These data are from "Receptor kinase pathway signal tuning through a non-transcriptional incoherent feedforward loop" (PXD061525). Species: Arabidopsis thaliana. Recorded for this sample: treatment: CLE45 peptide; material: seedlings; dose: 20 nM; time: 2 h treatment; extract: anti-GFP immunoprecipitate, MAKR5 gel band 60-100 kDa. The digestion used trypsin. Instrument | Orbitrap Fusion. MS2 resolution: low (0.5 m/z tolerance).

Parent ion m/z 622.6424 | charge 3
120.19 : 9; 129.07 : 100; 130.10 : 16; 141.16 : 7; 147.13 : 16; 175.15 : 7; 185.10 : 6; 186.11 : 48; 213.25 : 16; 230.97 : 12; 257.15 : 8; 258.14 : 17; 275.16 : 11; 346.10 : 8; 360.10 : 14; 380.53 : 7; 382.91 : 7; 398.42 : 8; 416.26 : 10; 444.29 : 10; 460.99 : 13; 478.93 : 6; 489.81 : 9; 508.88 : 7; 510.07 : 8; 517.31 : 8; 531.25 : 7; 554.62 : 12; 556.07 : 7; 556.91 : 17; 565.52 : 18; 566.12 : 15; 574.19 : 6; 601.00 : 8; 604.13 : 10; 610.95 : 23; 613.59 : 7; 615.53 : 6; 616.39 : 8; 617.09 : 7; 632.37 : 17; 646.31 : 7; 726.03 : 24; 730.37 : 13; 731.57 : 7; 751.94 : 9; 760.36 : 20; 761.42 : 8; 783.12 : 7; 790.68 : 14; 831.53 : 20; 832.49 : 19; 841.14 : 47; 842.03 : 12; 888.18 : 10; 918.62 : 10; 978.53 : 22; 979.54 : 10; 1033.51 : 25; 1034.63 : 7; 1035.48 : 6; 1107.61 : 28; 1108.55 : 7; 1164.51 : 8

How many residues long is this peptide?
It contains 16 residues.

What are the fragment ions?
147.13 y1 +K; 275.16 y2 +Q; 517.31 y4 +LE; 632.37 y5 +D; 760.36 y6 +K; 831.53 y7 +A; 978.53 y8 +F; 489.81 y8(2+); 1107.61 y9 +E; 554.62 y9(2+); 610.95 y10(2+) +I; 726.03 y12(2+) +DD; 790.68 y13(2+) +E; 841.14 y14(2+) +T; 186.11 b2 +GK; 416.26 b4 +TE; 531.25 b5 +D; 646.31 b6 +D; 129.07 y1-18; 257.15 y2-18; 258.14 y2-17; 120.19 imm(F); 761.42 y6 iso1; 979.54 y8 iso1; 1108.55 y9 iso1

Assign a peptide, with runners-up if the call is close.
GKTEDDIEFAKDLEQK - confident, 99%

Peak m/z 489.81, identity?
m/z 489.81 is identified as y8(2+), representing the last 8 residues (FAKDLEQK), charge 2+.

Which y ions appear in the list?
y1, y2, y4, y5, y6, y7, y8, y9, y10, y12, y13 and y14.

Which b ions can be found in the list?
b2, b4, b5 and b6.